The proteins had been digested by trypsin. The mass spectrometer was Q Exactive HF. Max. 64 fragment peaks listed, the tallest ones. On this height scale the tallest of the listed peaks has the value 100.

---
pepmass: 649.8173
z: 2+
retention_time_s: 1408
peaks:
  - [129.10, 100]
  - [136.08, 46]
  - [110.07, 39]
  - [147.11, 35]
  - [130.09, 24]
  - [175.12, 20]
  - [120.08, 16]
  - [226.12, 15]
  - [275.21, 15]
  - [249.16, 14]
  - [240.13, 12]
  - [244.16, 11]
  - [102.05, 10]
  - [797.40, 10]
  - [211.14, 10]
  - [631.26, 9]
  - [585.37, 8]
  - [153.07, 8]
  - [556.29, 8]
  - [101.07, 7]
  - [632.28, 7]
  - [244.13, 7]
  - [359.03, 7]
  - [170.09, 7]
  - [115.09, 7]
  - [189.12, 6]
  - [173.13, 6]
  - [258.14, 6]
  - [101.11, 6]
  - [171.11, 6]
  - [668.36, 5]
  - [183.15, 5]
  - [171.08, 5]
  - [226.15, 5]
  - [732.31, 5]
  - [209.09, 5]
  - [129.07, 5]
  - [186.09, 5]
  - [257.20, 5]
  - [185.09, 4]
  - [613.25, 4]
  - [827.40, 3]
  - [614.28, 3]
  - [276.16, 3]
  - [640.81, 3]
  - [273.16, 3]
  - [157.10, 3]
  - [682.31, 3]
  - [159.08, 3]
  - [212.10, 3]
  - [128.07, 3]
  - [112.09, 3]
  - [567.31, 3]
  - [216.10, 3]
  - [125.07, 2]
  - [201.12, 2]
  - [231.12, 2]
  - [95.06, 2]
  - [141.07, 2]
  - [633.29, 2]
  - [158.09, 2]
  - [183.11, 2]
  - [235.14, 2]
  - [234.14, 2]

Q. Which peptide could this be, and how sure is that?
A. {"(pyro)-QFDKETYEKK": "confident, 99%"}

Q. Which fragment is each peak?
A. imm Q = 101.07, imm K = 101.11, imm E = 102.05, imm F = 120.08, y1-H2O = 129.10, y1-NH3 = 130.09, imm Y = 136.08, y1 = 147.11, y2-H2O = 257.20, y2 = 275.21, y4 = 567.31, b5-H2O = 613.25, b5 = 631.26, parent-H2O²⁺ = 640.81, y5 = 668.36, b6 = 732.31, y6 = 797.40

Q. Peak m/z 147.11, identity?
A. That's y1 at m/z 147.11, in other words the last residue (K), charge 1+.

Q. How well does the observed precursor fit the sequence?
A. Calc. m/z 649.8168, error +0.8 ppm.

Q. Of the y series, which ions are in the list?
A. y1, y2, y4, y5 and y6.